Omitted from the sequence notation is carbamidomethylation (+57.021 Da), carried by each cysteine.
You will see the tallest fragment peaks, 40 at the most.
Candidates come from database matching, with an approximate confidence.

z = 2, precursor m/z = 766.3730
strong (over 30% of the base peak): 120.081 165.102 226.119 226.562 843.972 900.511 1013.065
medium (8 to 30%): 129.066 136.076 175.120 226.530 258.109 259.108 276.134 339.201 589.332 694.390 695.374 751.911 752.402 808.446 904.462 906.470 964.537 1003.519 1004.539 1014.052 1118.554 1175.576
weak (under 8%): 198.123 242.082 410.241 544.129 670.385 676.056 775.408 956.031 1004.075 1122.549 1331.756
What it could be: {"AGEVGDVEWSVIDR": "99%"}
Modifications: none | Bond coverage: 9 of 13 | Protein match: Ferrochelatase (FOMPIDRAFT_81168, S8DP44) | Precursor neutral mass: 1530.731 Da | Residues whose order the peaks leave open: A1-G2, S10-D13
Matched peaks:
  129.066 b2
  175.120 y1
  258.109 b3
  589.332 y5
  775.408 y6
  904.462 y7
  1003.519 y8
  1118.554 y9
  1175.576 y10

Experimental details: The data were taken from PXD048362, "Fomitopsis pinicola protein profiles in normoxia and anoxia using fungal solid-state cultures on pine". Organism(s): Fomitopsis pinicola. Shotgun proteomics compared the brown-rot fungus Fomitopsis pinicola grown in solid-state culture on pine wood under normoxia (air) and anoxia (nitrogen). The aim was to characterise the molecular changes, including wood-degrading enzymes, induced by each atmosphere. The peptides come from proteins digested with trypsin. Measured on Orbitrap Exploris 480.